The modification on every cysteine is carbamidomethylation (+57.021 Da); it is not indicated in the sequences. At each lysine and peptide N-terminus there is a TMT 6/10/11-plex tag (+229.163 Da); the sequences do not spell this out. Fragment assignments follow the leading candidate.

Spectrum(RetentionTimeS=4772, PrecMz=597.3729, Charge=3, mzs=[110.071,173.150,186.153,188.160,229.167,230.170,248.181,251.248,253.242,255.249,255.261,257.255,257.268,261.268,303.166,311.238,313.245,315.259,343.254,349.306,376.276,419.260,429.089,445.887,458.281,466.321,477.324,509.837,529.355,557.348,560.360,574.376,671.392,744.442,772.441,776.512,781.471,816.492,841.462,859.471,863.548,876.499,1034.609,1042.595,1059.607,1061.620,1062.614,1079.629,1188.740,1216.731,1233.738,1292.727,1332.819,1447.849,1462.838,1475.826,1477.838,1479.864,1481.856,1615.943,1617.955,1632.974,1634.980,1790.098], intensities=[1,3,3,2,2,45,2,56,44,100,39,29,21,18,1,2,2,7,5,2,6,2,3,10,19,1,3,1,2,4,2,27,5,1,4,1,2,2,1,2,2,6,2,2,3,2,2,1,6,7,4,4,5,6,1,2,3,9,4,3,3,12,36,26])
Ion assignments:
y1: 376.276
y2: 477.324
y3: 574.376
y4++: 466.321
y5++: 509.837
y6++: 560.360
y8: 1332.819
y9: 1447.849
b1: 343.254
b2: 458.281
b3: 557.348
b4: 671.392
b5: 772.441
b6: 859.471
b7: 1216.731
b6-H2O: 841.462
a1: 315.259
a3: 529.355
a5: 744.442
a7: 1188.740
precursor: 1790.098
cleaved tag: 230.170
Leading candidate: IDVNTSKPTK
Conf.: 0.99
Modifications: only the fixed ones | Calculated monoisotopic mass: 1789.0918 Da | Error: +2.8 ppm | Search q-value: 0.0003

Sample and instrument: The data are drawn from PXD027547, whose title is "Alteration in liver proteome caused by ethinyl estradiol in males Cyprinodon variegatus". Sampled organism(s): Cyprinodon variegatus. Sample details: run type: fraction series; material: liver; sex: male; TMT mix: 5 ethinyl estradiol 100 ng/L pools and 5 solvent control (DMSO) pools; time: 7 days exposure. Digestion: trypsin. Measured on LTQ Orbitrap Elite.